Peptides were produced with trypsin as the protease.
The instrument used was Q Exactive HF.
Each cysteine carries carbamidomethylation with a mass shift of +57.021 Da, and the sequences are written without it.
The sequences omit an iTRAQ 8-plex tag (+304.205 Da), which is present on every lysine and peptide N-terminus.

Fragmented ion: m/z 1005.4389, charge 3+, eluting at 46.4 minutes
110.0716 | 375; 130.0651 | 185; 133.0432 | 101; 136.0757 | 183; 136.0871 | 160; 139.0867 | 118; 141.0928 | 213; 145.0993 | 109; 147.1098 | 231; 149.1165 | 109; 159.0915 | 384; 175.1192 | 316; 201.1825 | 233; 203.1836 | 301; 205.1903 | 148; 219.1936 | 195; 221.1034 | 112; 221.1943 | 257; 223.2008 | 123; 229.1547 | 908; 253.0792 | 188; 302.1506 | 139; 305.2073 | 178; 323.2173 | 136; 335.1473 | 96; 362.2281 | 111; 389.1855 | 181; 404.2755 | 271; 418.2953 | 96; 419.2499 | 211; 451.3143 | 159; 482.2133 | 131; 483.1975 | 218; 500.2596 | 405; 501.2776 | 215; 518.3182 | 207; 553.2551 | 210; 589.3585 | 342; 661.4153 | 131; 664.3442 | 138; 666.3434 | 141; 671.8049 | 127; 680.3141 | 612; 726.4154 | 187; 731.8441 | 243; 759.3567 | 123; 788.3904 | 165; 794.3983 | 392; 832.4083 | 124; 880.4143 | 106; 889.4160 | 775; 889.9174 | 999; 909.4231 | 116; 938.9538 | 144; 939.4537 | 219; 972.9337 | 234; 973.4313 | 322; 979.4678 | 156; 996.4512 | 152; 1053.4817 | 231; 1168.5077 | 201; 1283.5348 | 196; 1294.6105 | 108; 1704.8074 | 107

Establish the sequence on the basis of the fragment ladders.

Precursor (3+) at m/z 1005.4389: neutral mass 3013.295 Da.

y series, C-terminal end first, starting from the mass of water plus a proton (19.018):
y1 175.1192: +156.1014 = R
y2 335.1473: +160.0281 = C(+57.02)
y3 482.2133: +147.0660 = F
y4 553.2551: +71.0418 = A
y5 666.3434: +113.0883 = L/I
y6 794.3983: +128.0549 = Q
y7 909.4231: +115.0248 = a gap consistent with D
y8 996.4512: +87.0281 = S
y9 1053.4817: +57.0305 = G
y10 1168.5077: +115.0260 = a gap consistent with D
y11 1283.5348: +115.0271 = D
Beyond the last y ion, up to the whole peptide (MH+): 1730.77 = a gap, left open

b ladder from the N-terminus, baseline proton = 1.007:
b1 419.2499: +418.2426 = N with the terminal +304.21
b2 518.3182: +99.0683 = V
b3 589.3585: +71.0403 = A
b4 726.4154: +137.0569 = H

Between the cleavages of b 726.4154 and y 1283.5348, by the precursor mass: 1005.36 = a gap, left open

What the steps support is NVAH[gap 1005.36]D[gap 115.0260]GS[gap 115.0248]QLAFCR; they leave the rest open. L is written for L/I.

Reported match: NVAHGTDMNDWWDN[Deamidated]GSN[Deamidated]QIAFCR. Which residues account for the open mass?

1005.36 = GTDMNDWW (calculated 1005.365)
115.0260 = N[Deamidated] (calculated 115.027)
115.0248 = N[Deamidated] (calculated 115.027)
The peptide's calculated mass is 3013.303 Da.

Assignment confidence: very likely
Ions assigned: 175.1192: y1; 335.1473: y2; 482.2133: y3; 553.2551: y4; 666.3434: y5; 794.3983: y6; 909.4231: y7; 996.4512: y8; 1053.4817: y9; 1168.5077: y10; 1283.5348: y11; 419.2499: b1; 518.3182: b2; 589.3585: b3; 726.4154: b4; 500.2596: b7^2; 680.3141: b10^2; 389.1855: y6-NH3^2; 671.8049: b10-NH3^2; 110.0716: imm. H; 133.0432: imm. C(cam); 159.0915: imm. W